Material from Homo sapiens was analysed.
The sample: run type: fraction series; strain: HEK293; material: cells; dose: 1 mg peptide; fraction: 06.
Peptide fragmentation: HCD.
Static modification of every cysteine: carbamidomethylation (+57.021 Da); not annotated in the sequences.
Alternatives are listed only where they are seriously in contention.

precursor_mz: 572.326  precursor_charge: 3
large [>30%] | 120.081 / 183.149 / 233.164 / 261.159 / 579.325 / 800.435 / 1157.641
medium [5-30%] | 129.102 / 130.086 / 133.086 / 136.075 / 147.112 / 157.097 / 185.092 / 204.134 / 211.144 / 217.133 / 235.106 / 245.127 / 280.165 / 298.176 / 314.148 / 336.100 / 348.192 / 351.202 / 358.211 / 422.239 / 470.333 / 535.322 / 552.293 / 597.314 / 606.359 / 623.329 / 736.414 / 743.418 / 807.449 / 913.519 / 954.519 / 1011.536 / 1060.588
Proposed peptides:
- IFSPIPFLGHAIAFGK	99%
Intensity explained: 88%
Cleavages seen: 13 of 15
Protein match: Lanosterol 14-alpha demethylase (CYP51A1, Q16850)
Taxon: Homo sapiens
Peak labels: Imm-F (120.081) | y1-H2O (129.102) | y1-NH3 (130.086) | y1 (147.112) | int(SP-CO) (157.097) | int(PI-CO) (183.149) | int(SP) (185.092) | y2 (204.134) | int(PI) (211.144) | int(PF-CO) (217.133) | a2 (233.164) | int(FS) (235.106) | int(PF) (245.127) | b2 (261.159) | int(SPI-H2O) (280.165) | int(SPI) (298.176) | b3 (348.192) | y3 (351.202) | int(IPF) (358.211) | y4 (422.239) | y5 (535.322) | int(PFLGH) (552.293) | y11^2+ (579.325) | y6 (606.359) | int(PFLGHA) (623.329) | y7 (743.418) | y8 (800.435) | y9 (913.519) | y10 (1060.588) | y11 (1157.641)